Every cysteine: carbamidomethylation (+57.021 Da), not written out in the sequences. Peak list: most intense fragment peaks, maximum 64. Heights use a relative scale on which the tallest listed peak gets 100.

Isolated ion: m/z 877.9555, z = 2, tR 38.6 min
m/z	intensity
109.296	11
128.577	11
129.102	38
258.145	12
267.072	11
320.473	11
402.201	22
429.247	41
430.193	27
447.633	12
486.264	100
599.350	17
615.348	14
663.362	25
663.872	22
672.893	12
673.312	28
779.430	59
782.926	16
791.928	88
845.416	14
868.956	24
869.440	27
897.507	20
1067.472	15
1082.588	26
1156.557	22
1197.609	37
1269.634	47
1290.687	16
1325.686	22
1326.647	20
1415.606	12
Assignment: GDSGLKDGQGQIIGPGQK (confidence 90%)
Mods: none; Elemental formula: C73H123N23O27; Monoisotopic mass: 1753.8959 Da; Error: +0.3 ppm; Backbone bonds with an ion: 8 of 17; Protein match: Endoglucanase (AXG93_3911s1370, A0A176W4R4); Protein's organism: Marchantia polymorpha; Observed mass: 1753.896 Da; Order taken from the database: G1-D2, S3-L5, G8-Q9, G10-I12, P15-K18
Assigned peaks:
ion	m/z
y5	486.26
y16²⁺	791.93
b13	1269.63
y4	429.25
y1-H2O	129.10
y12	1197.61
b7	673.31
b5	430.19
precursor-NH3²⁺	869.44
y11	1082.59
y13²⁺	663.36
precursor-H2O²⁺	868.96
b12	1156.56
b14	1326.65
y9	897.51
y6	599.35
y16-H2O²⁺	782.93
y2-NH3	258.15

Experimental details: The sample derives from Marchantia polymorpha. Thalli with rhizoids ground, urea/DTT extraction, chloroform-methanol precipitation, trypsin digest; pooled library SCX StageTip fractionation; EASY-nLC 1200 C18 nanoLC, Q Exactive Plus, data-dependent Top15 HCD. Conditions of this sample: run type: fraction series; material: thallus with rhizoids; pooled conditions: Tak-1, Tak-2, Mpfer-1, Mpmri-1; extract: strong cation exchange fractionation; fraction: SCX fraction 5. Digestion was done with trypsin. MS/MS on Q Exactive Plus, fragmentation by HCD.